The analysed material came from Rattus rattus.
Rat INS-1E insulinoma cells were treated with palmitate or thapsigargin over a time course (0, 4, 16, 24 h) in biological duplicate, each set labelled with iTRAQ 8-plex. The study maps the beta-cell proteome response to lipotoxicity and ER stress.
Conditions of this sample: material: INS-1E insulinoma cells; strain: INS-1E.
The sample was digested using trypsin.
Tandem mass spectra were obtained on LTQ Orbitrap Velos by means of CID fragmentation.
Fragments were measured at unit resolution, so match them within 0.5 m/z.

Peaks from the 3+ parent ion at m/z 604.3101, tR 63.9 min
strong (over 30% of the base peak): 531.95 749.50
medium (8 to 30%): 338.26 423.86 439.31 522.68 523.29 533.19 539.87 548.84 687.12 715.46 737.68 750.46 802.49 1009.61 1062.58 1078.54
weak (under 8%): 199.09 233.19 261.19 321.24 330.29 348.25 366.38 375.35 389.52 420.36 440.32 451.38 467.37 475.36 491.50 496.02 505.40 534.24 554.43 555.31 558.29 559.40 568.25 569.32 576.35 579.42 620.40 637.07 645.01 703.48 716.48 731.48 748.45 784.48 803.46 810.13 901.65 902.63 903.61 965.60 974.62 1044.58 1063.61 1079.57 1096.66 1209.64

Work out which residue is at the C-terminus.
Residue: arginine (R).

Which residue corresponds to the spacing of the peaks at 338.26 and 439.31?
A residue mass of 101.05, that of threonine (T), matches the observed gap of 101.05.

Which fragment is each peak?
321.24 [y2-NH3], 338.26 [y2], 420.36 [b1], 423.86 [b5^2+], 439.31 [y3], 440.32 [y3 M+1], 531.95 [y8^2+], 539.87 [b7-H2O^2+], 548.84 [b7^2+], 620.40 [b3], 687.12 [b9^2+], 715.46 [y5], 716.48 [y5 M+1], 731.48 [b4-H2O], 737.68 [b10^2+], 749.50 [b4], 750.46 [b4 M+1], 784.48 [y6-H2O], 802.49 [y6], 803.46 [y6 M+1], 965.60 [y7], 1009.61 [b6], 1044.58 [y8-H2O], 1062.58 [y8], 1063.61 [y8 M+1], 1078.54 [b7-H2O], 1079.57 [b7-H2O M+1], 1096.66 [b7], 1209.64 [b8]

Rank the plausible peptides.
[+304.2054]-DLSEPYSIYTYR (high, 99%)

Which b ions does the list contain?
b1, b3, b4, b5, b6, b7, b8, b9 and b10.

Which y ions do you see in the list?
y2, y3, y5, y6, y7 and y8.